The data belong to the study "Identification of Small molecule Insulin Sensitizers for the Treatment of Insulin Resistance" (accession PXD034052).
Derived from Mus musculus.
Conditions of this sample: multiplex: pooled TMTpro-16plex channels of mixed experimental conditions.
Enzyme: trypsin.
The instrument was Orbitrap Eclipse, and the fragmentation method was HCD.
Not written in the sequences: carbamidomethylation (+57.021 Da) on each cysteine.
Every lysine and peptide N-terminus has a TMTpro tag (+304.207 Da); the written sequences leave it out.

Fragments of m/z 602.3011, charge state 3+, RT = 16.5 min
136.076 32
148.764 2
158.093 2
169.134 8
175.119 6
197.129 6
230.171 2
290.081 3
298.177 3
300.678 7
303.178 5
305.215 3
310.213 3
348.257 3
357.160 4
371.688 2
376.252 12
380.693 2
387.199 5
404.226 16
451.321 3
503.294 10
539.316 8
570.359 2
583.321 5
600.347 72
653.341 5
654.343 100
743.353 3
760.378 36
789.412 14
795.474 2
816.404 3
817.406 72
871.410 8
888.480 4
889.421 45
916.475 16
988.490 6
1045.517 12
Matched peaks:
mz,ion
175.119,y1 +R
303.178,y3 +GA
404.226,y4 +T
503.294,y5 +V
600.347,y6 +P
300.678,y6 2+
760.378,y7 +C
380.693,y7 2+
889.421,y8 +E
988.490,y9 +V
376.252,b1 +A
539.316,b2 +Y
654.343,b3 +D
817.406,b4 +Y
916.475,b5 +V
1045.517,b6 +E
158.093,y1-NH3
387.199,y4-NH3
583.321,y6-NH3
743.353,y7-NH3
371.688,y7-H2O 2+
871.410,y8-H2O
348.257,a1
789.412,a4
888.480,a5
169.134,internal-PV-CO
197.129,internal-PV
290.081,internal-EC
298.177,internal-PVT
357.160,internal-CPV
136.076,Imm-Y
305.215,cleaved tag
Putative IDs:
1) AYDYVECPVTGAR, almost certain, 99%
Modifications: only the fixed ones
Theoretical neutral mass: 1803.8786 Da
Precursor error: +1.6 ppm
Intensity explained: 96%
Bonds covered: 11 of 12
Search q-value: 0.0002
Source protein: Holocytochrome c-type synthase (Hccs, P53702)
Protein positions: 64-76
Species: Mus musculus
Observed mass: 1803.881 Da
Residues the ladder does not order: G11-A12